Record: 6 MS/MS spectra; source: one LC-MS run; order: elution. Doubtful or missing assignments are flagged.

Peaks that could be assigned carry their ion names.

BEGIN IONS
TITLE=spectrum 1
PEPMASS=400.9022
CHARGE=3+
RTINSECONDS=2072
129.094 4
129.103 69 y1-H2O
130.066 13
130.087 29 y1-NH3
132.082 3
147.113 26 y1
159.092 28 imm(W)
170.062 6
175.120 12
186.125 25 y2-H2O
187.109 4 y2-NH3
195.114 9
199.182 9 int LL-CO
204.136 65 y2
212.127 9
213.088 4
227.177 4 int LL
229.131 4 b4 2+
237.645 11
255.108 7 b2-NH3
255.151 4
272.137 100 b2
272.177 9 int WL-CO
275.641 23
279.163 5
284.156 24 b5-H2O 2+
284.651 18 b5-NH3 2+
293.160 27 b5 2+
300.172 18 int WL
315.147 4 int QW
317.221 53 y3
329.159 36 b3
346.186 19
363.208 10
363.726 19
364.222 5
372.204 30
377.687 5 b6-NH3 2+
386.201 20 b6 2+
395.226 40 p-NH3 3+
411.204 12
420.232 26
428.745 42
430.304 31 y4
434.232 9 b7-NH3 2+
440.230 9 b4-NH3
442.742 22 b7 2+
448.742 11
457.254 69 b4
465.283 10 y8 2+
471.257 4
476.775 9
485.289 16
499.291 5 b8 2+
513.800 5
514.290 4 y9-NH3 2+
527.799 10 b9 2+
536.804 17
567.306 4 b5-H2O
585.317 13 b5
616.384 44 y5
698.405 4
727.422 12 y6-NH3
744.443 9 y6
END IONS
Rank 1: RN[Deamidated]GKQWLLGK
How sure: confident
Cleavages seen: 8 of 9
Measured neutral mass: 1199.685 Da

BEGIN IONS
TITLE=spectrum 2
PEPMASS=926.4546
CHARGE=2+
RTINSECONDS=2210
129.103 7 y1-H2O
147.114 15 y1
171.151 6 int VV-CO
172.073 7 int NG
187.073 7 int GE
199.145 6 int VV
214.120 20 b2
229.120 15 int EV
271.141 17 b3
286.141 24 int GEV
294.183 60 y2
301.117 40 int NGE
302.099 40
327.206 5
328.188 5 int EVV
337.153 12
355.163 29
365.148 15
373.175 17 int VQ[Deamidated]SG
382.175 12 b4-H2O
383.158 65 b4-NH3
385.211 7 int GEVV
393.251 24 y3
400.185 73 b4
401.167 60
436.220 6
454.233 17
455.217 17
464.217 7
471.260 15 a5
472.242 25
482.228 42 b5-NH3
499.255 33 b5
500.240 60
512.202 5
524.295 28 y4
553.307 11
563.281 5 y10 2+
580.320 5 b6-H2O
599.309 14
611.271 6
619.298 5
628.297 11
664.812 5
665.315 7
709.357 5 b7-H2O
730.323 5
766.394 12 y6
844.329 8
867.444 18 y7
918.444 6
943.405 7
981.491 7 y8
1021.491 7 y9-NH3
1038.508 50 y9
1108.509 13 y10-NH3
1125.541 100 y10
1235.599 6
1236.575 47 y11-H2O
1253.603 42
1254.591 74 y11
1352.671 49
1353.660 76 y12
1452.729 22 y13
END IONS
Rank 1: VNGEVVQ[Deamidated]SGNTNQMVFK
How sure: leaning
Runners-up: VN[Deamidated]GEVVQSGNTNQMVFK [doubtful]
Organism: Homo sapiens
Measured neutral mass: 1850.895 Da

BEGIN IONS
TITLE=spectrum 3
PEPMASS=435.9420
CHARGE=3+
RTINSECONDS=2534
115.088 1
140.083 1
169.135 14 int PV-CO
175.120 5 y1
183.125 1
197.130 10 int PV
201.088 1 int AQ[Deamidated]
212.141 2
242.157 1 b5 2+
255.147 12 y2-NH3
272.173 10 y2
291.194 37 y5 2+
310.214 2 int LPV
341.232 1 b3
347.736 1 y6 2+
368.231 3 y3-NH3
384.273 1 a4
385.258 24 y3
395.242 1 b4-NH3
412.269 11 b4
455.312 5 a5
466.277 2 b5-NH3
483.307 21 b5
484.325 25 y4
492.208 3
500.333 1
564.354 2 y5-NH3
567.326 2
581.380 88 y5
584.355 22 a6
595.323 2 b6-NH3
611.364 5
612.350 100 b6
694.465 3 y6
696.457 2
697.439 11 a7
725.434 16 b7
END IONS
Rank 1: RALAAQ[Deamidated]LPVLPR
How sure: confident
Cleavages seen: 9 of 11
Organism: Homo sapiens
Measured neutral mass: 1304.804 Da

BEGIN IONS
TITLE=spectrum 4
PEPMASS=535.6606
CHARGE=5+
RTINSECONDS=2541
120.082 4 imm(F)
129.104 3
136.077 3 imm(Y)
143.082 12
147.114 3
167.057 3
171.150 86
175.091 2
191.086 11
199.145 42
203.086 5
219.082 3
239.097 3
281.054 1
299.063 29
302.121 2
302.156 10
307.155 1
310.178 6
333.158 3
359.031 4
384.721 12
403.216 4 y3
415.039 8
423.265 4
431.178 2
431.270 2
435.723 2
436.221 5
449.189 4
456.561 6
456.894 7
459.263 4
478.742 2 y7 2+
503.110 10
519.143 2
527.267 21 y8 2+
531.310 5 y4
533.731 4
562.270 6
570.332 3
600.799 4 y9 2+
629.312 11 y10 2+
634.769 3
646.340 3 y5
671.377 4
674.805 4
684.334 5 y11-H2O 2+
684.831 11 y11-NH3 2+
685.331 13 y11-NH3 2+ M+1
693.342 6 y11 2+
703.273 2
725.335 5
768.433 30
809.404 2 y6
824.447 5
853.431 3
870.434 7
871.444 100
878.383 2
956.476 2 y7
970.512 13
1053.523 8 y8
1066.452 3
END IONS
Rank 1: [Acetyl]-EVSSATNALRSMQGFPFYDKPMR
How sure: fairly confident
Cleavages seen: 9 of 22
Organism: Homo sapiens
Measured neutral mass: 2673.267 Da

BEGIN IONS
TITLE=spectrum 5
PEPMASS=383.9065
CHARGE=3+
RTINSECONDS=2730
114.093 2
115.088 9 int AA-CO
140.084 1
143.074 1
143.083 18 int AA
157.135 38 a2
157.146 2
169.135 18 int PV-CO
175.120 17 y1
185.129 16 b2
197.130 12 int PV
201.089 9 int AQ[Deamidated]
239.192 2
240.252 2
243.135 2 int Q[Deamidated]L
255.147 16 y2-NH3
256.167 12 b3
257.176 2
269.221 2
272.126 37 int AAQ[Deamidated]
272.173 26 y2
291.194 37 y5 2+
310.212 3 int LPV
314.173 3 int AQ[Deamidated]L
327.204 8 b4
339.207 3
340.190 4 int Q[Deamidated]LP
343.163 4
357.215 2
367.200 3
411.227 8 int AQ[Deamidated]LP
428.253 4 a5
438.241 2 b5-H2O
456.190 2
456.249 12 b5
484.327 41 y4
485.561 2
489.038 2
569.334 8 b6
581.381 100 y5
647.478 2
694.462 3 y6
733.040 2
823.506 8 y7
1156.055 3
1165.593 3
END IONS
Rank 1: ALAAQ[Deamidated]LPVLPR
How sure: confident
Cleavages seen: 8 of 10
Organism: Homo sapiens
Measured neutral mass: 1148.698 Da

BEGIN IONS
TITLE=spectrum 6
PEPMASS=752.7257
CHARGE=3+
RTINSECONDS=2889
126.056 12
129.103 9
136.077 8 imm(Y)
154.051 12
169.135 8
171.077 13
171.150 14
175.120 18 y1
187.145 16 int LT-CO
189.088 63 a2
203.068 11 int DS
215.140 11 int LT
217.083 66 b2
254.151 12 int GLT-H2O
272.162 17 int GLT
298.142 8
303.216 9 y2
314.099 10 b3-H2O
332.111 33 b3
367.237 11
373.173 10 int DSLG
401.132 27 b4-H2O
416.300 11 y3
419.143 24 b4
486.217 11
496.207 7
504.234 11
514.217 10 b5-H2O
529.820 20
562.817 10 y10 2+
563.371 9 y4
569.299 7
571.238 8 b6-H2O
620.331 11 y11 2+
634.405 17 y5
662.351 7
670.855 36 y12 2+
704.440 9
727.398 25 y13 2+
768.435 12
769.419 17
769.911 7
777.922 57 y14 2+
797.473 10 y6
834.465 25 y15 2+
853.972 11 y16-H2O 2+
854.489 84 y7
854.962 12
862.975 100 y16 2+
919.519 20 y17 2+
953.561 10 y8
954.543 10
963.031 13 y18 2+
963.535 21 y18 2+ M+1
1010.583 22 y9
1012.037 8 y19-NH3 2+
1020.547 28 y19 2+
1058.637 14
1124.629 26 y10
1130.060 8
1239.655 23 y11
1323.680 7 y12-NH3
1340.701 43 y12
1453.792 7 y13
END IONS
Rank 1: SEDSLGLTITDNGVGYAFIKR
How sure: confident
Cleavages seen: 19 of 20
Organism: Homo sapiens
Measured neutral mass: 2255.155 Da

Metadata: This sample is of Homo sapiens origin. Digestion was done with trypsin. Peptides were fragmented with HCD.